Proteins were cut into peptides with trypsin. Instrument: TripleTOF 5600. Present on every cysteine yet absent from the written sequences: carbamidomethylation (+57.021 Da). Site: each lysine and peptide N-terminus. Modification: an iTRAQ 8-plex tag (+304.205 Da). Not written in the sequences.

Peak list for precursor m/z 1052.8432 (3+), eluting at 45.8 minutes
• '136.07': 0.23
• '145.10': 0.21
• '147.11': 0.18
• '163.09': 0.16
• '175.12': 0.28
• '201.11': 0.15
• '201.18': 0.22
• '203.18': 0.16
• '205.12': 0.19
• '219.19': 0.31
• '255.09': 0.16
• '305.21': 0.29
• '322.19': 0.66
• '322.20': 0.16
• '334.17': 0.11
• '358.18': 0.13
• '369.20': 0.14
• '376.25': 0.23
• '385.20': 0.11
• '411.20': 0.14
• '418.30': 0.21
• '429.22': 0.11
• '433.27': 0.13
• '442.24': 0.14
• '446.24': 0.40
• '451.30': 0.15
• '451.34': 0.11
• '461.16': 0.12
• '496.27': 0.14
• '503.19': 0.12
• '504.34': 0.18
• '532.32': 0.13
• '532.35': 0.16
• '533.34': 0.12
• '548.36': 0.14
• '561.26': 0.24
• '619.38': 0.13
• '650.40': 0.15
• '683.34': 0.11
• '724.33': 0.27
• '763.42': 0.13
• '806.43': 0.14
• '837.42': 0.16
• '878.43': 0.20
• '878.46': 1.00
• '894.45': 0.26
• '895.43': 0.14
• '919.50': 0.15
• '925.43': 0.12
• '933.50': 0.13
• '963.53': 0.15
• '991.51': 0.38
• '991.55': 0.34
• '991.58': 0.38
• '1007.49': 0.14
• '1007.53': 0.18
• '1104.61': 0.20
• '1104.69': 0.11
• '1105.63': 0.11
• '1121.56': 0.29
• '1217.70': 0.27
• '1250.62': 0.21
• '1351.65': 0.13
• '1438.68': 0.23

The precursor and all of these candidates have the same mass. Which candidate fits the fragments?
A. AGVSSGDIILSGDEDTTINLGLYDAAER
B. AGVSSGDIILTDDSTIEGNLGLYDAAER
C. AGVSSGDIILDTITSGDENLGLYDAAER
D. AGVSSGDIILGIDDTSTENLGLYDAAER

D, which is AGVSSGDIILGIDDTSTENLGLYDAAER. Match counts for b and y ions: 15 for A, 15 for B, 16 for C and 18 for D.

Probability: 0.99
Fragment assignments: 136.07 is imm. Y, 175.12 is y1+, 305.21 is cleaved tag, 376.25 is b1+, 429.22 is y4-NH3+, 433.27 is b2+, 446.24 is y4+, 504.34 is a3+, 561.26 is y5+, 619.38 is b4+, 724.33 is y6+, 763.42 is b6+, 837.42 is y7+, 878.46 is b7+, 991.55 is b8+, 1007.53 is y9+, 1104.61 is b9+, 1121.56 is y10+, 1217.70 is b10+, 1250.62 is y11+, 1351.65 is y12+, 1438.68 is y13+